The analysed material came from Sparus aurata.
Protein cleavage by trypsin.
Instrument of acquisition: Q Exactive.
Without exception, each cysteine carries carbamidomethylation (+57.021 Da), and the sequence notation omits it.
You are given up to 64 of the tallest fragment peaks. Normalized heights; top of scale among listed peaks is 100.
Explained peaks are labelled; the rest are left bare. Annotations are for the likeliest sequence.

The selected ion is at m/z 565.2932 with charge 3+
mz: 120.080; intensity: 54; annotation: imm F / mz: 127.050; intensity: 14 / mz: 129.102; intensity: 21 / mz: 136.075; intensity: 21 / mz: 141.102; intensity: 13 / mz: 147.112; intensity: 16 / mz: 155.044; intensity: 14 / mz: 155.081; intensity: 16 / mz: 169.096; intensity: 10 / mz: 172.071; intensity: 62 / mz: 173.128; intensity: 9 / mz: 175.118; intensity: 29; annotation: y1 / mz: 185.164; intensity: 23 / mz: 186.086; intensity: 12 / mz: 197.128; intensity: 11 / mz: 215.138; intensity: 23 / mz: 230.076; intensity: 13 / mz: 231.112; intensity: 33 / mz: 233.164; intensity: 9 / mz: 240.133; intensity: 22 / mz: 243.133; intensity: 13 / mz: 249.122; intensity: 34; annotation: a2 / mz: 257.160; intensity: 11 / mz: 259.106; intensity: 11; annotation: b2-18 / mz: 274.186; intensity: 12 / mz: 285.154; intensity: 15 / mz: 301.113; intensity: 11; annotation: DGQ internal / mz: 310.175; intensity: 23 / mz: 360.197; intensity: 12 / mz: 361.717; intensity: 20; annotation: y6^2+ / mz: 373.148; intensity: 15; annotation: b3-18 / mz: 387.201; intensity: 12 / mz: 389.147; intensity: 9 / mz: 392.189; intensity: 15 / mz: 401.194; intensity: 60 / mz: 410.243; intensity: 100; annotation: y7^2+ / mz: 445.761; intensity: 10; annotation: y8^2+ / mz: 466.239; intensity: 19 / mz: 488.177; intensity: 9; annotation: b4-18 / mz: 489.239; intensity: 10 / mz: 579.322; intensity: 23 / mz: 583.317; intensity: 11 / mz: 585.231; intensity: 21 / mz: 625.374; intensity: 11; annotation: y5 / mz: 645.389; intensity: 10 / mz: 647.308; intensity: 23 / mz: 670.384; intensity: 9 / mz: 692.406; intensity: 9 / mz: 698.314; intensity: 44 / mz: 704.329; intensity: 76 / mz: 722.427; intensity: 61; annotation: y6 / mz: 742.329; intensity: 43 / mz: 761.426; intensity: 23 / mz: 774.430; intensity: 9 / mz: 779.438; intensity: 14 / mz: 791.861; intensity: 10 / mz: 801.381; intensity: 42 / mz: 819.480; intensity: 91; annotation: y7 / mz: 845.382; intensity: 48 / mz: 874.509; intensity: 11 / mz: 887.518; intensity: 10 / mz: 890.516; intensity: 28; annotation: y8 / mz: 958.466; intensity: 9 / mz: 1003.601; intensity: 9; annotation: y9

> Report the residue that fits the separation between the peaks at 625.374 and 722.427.
The gap is 97.053, which matches proline (P), residue mass 97.053.

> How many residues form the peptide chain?
Residues: 15.

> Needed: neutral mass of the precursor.
Computed: 1692.858 Da. Method: (m/z − 1.00728) × 3.

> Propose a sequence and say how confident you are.
#1 EFNDGQIAPPSHLIR: 99%

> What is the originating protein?
Tumor protein 63 (p63) (TP63, A0A671UWB9), residues 251 to 265.